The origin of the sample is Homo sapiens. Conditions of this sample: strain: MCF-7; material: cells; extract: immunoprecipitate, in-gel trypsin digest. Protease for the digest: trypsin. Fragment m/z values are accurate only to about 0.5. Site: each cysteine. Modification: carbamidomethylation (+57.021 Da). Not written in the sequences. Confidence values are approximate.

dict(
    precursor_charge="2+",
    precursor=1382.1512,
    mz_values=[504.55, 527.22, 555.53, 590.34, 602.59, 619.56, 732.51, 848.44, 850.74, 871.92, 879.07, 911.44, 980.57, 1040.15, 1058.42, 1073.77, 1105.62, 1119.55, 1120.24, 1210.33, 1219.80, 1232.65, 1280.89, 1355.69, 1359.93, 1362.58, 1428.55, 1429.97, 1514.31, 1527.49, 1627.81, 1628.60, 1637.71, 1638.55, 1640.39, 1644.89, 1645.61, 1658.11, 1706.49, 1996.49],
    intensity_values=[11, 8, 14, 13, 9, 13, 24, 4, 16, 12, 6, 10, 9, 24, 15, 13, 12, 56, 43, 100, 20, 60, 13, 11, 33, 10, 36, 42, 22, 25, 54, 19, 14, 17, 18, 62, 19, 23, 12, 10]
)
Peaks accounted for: y4 at 504.55; a5 at 527.22; b5 at 555.53; y6 at 732.51; b9-NH3 at 980.57; y9 at 1119.55; y20 2+ at 1210.33; y10 at 1232.65; y13 at 1637.71; y13 13C at 1638.55; b14 at 1644.89
Peptide: SQEPLPDDDEEFELPE[+14.0157]FVEPFLK, 35%
Precursor neutral mass: 2762.288 Da